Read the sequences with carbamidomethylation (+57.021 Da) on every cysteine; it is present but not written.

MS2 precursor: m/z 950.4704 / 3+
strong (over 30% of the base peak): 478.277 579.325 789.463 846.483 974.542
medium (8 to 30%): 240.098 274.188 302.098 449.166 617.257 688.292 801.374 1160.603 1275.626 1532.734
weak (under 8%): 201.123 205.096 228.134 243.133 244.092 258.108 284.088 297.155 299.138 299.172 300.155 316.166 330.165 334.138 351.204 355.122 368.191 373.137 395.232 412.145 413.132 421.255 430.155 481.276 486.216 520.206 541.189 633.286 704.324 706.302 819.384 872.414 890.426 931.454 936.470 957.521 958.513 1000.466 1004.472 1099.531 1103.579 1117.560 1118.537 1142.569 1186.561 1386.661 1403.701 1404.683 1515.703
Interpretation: SVFGEDALANLSIEQDGEQGPITGFVR
Confidence: 99%
Other contenders: -
Modifications: none; Elemental formula: C124H193N33O44; Precursor error: +0.5 ppm; Share of listed intensity explained: 90%; Bonds covered: 17 of 26; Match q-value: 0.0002; Neutral mass: 2848.389 Da; Order not fixed by the main ion series: S1-A7, S12-I13, P21-I22, V26-R27
Peak identities:
274.188: y2 +VR
421.255: y3 +F
478.277: y4 +G
579.325: y5 +T
789.463: y7 +PI
395.232: y7²⁺
846.483: y8 +G
974.542: y9 +Q
1103.579: y10 +E
1160.603: y11 +G
1275.626: y12 +D
1403.701: y13 +Q
1532.734: y14 +E
706.302: b7
819.384: b8 +L
890.426: b9 +A
1004.472: b10 +N
1117.560: b11 +L
957.521: y9-NH3
1386.661: y13-NH3
1515.703: y14-NH3
316.166: b3-H2O
617.257: b6-H2O
688.292: b7-H2O
801.374: b8-H2O
872.414: b9-H2O
1099.531: b11-H2O
1186.561: b12-H2O
201.123: internal-LS
205.096: internal-FG
228.134: internal-NL
240.098: internal-EQ-H2O
243.133: internal-IE
244.092: internal-QD
258.108: internal-EQ
284.088: internal-GED-H2O
299.172: internal-LAN
300.155: internal-DAL
302.098: internal-GED
330.165: internal-SIE
334.138: internal-FGE
355.122: internal-EQD-H2O
373.137: internal-EQD
430.155: internal-EQDG
449.166: internal-FGED
486.216: internal-IEQD

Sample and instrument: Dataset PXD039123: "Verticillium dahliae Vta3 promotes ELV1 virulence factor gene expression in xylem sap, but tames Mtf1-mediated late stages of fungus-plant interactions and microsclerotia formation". Taxonomy: Verticillium dahliae JR2. The study examines how the transcription factor Vta3 of the tomato wilt fungus Verticillium dahliae controls virulence genes and the regulator Mtf1. For proteomics, GFP-Trap pull-downs from the wild type, a free-GFP strain and a Vta3-GFP strain tested whether Mtf1 co-purifies with Vta3. Sample details: strain: JR2; material: mycelium; medium: potato dextrose medium; time: 5 days growth; extract: GFP-Trap pull-down eluate. The peptides result from digestion with trypsin. Data were collected on Q Exactive HF. The peak lists were processed by MaxQuant, which moves fragments of known charge to their 1+ m/z.